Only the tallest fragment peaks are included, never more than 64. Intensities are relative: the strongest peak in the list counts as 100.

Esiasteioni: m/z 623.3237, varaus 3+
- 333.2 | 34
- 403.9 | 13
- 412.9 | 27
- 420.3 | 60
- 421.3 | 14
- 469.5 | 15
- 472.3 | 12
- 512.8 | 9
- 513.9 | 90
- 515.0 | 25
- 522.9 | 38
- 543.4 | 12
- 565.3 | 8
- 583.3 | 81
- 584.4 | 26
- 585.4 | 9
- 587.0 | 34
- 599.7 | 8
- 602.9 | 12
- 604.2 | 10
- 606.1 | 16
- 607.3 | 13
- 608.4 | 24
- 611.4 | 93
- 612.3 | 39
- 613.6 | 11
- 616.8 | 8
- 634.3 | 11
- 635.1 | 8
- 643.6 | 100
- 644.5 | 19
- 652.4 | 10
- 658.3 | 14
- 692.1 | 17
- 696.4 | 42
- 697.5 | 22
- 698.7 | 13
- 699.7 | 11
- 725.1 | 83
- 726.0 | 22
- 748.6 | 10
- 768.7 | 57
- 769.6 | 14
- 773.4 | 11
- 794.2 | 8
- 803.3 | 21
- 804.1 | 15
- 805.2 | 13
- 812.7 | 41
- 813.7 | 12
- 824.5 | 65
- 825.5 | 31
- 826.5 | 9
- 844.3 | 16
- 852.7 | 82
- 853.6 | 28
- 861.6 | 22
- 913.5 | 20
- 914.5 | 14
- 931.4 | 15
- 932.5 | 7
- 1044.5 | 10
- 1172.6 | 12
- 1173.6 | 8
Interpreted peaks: 333.2 is y(3); 420.3 is y(4); 583.3 is y(5); 696.4 is y(6); 824.5 is y(7); 412.9 is y(7) 2+; 469.5 is y(8) 2+; 512.8 is y(9) 2+; 606.1 is y(11) 2+; 812.7 is y(15) 2+; 472.3 is b(4); 543.4 is b(5); 658.3 is b(6); 773.4 is b(7); 931.4 is b(9); 1044.5 is b(10); 522.9 is b(10) 2+; 1172.6 is b(11); 587.0 is b(11) 2+; 643.6 is b(12) 2+; 725.1 is b(13) 2+; 768.7 is b(14) 2+; 861.6 is b(16) 2+; 565.3 is y(5)-H2O; 913.5 is b(9)-H2O; 513.9 is b(10)-H2O 2+; 634.3 is b(12)-H2O 2+; 852.7 is b(16)-H2O 2+; 421.3 is y(4) M+1; 584.4 is y(5) M+1; 697.5 is y(6) M+1; 825.5 is y(7) M+1; 914.5 is b(9)-H2O M+1; 932.5 is b(9) M+1; 1173.6 is b(11) M+1
Peptide call: IMNIADDASIQLYSSVK (secure, 99%)
Molecular formula: C81H134N20O28S | Calculated mass: 1866.9397 Da | Cleavages seen: 13 of 16 | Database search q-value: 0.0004 | Measured neutral mass: 1866.949 Da | Order not shown by the fragments: I1-M2, N3-I4, S15-V16

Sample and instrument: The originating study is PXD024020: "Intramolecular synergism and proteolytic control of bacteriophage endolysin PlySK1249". Species listed for the study: Streptococcus agalactiae FSL S3-026 and Streptococcus dysgalactiae subsp. equisimilis SK1249. The enzyme used for digestion was trypsin. Expect fragment mass errors of up to 0.5 m/z.